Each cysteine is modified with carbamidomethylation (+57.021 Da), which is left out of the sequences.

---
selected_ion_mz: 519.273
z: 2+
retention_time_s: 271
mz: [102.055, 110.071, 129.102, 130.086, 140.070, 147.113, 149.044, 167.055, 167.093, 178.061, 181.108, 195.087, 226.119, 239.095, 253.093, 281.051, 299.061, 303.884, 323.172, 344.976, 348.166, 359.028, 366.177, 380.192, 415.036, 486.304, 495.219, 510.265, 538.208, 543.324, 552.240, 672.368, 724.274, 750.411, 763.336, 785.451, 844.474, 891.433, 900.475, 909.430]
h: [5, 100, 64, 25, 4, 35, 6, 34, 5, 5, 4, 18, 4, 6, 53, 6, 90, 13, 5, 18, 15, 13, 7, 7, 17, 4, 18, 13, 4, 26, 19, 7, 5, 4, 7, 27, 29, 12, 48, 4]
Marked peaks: y1 = 147.113; y4 = 486.304; y5 = 543.324; y6 = 672.368; y7 = 785.451; y8 = 900.475; b2 = 253.093; b3 = 366.177; b4 = 495.219; b5 = 552.240; b7 = 763.336; b8 = 891.433; y1-H2O = 129.102; y1-NH3 = 130.086; b3-H2O = 348.166; precursor-H2O++ = 510.265; imm E = 102.055; imm H = 110.071
First choice: HDLEGPNKK (prob. 99%)
Chemical formula: C44H72N14O15
Monoisotopic mass: 1036.5302 Da
Intensity explained: 61%
Organism: Homo sapiens
Precursor neutral mass: 1036.531 Da

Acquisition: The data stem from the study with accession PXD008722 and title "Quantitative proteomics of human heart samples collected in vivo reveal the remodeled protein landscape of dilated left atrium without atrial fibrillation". Species of origin: Homo sapiens. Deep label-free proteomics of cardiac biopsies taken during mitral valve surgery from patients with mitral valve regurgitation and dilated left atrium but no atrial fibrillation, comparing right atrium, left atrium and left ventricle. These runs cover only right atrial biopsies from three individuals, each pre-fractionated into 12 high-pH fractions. Conditions of this sample: material: right atrium biopsy; clinical group: mitral valve regurgitation; fraction: 6. Proteins were cut into peptides with trypsin. How were the spectra acquired? On Q Exactive, using HCD.